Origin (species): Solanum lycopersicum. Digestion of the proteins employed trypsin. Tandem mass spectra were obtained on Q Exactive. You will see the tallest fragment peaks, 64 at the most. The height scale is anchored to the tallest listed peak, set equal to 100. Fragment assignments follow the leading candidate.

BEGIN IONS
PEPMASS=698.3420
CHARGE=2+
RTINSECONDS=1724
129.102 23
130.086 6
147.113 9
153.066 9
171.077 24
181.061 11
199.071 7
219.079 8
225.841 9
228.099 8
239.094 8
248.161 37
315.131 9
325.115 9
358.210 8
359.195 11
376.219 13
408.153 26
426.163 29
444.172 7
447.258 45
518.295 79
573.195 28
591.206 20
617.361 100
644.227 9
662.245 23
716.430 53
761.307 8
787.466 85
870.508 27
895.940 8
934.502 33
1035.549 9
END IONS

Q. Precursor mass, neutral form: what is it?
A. 1394.669 Da [(m/z − 1.00728) × 2].

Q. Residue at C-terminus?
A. K, lysine.

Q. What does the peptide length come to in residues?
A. The peptide has 14 residues.

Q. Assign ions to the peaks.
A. y(1) at 147.113; y(2) at 248.161; y(3) at 376.219; y(4) at 447.258; y(5) at 518.295; y(6) at 617.361; y(7) at 716.430; y(8) at 787.466; y(9) at 934.502; y(10) at 1035.549; y(1)-H2O at 129.102; y(1)-NH3 at 130.086; y(3)-H2O at 358.210; y(3)-NH3 at 359.195; y(9)-CH4SO at 870.508; b(2)-H2O at 199.071; b(5)-H2O at 444.172; b(6)-H2O at 591.206; b(7)-H2O at 662.245; b(8)-H2O at 761.307; internal M[+15.9949]A at 219.079

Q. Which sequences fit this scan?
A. ESGSTM[+15.9949]AVVAAQTK (99%)

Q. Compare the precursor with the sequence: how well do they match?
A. m/z calculated: 698.3428. Resulting error: -1.2 ppm.